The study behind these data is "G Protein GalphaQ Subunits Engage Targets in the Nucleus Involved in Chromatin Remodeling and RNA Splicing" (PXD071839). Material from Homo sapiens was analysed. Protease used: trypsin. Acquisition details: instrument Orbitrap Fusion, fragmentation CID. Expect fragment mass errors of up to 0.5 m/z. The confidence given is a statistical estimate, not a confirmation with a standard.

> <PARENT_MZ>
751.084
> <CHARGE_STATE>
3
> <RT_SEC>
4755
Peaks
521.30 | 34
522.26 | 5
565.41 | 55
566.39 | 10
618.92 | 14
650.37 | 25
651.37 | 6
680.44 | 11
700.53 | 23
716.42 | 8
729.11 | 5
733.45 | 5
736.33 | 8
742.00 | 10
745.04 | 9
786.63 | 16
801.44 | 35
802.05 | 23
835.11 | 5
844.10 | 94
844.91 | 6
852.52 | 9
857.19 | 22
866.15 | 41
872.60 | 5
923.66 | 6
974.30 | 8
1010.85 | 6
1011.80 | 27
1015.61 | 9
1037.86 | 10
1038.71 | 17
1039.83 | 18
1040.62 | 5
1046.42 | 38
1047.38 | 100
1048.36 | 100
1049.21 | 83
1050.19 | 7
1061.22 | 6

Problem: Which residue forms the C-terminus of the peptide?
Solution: Lysine [K].

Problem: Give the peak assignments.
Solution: [(565.41, "y3 +GGK(+304.21)"), (680.44, "y4 +D"), (852.52, "y6 +TA"), (1015.61, "y7 +Y"), (801.44, "y10^2 +PGK(+304.21)"), (866.15, "y11^2 +E"), (923.66, "y12^2 +D"), (521.30, "b2 +(+304.21)-TD"), (650.37, "b3 +E"), (618.92, "b6^2 +PGK(+304.21)"), (700.53, "b7^2 +Y"), (786.63, "b9^2 +TA"), (844.10, "b10^2 +D"), (872.60, "b11^2 +G"), (733.45, "y5-H2O"), (857.19, "y11-H2O^2"), (742.00, "b8-H2O^2"), (835.11, "b10-H2O^2"), (522.26, "b2 isotope"), (566.39, "y3 isotope"), (651.37, "b3 isotope")]

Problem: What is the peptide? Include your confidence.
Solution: (+304.21)-TDEPGK(+304.21)YTADGGK(+304.21)
Probability: 99%

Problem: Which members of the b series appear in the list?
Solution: b2, b3, b6, b7, b9, b10 and b11.